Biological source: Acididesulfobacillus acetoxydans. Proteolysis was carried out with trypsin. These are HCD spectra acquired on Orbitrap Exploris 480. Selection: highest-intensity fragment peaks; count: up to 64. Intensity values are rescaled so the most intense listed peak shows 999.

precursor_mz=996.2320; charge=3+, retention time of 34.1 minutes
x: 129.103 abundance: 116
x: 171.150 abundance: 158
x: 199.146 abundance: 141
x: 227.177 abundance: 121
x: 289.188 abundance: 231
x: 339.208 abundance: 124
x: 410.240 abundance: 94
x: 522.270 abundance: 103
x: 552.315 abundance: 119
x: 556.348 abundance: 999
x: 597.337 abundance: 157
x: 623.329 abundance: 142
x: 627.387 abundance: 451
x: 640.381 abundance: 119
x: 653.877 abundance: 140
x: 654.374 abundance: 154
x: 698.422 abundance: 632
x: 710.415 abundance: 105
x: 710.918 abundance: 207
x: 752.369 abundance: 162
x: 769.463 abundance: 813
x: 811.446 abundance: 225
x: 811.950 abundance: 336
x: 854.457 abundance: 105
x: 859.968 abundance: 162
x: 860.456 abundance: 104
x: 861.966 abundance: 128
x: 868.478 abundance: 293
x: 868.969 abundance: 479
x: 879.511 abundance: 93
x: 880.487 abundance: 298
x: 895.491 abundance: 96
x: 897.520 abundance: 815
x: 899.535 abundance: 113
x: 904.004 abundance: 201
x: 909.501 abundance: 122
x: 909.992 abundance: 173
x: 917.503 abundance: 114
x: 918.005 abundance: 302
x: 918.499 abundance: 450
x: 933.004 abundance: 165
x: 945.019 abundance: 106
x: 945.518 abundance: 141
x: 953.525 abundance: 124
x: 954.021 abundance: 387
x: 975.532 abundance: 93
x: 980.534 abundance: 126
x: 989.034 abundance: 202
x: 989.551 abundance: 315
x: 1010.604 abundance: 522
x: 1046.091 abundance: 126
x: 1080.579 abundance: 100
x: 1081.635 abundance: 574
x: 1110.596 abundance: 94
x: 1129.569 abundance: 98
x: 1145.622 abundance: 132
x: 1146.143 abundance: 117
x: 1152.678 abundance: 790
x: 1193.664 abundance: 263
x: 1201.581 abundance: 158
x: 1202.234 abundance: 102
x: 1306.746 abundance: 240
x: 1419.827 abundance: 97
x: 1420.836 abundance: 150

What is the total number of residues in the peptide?
30 residues in total.

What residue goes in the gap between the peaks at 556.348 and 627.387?
Gap: 71.039 | Match: alanine (A) | Residue mass: 71.037

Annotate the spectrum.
{"289.188": "y3", "556.348": "y6", "627.387": "y7", "698.422": "y8", "769.463": "y9", "897.520": "y10", "1010.604": "y11", "1081.635": "y12", "1152.678": "y13", "199.146": "b2", "522.270": "b5", "752.369": "b7", "1080.579": "b10", "1193.664": "b11", "597.337": "b11++", "1306.746": "b12", "653.877": "b12++", "1419.827": "b13", "710.415": "b13++", "811.446": "b15++", "868.478": "b16++", "918.005": "b17++", "953.525": "b18++", "989.034": "b19++", "129.103": "y1-H2O", "880.487": "y10-NH3", "859.968": "b16-NH3++", "909.501": "b17-NH3++", "945.019": "b18-NH3++", "980.534": "b19-NH3++", "171.150": "a2", "227.177": "LL internal", "410.240": "PAVAA internal", "654.374": "b12++ 13C", "811.950": "b15++ 13C", "918.499": "b17++ 13C", "945.518": "b18-NH3++ 13C", "1420.836": "b13 13C"}

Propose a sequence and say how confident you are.
VVADHTEKSLLLLSDNVAALQAAAPAVAAK (99%)

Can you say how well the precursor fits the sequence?
Compared with the calculated m/z (996.2239), the error amounts to +8.1 ppm.

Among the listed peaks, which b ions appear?
b2, b5, b7, b10, b11, b12, b13, b15, b16, b17, b18 and b19.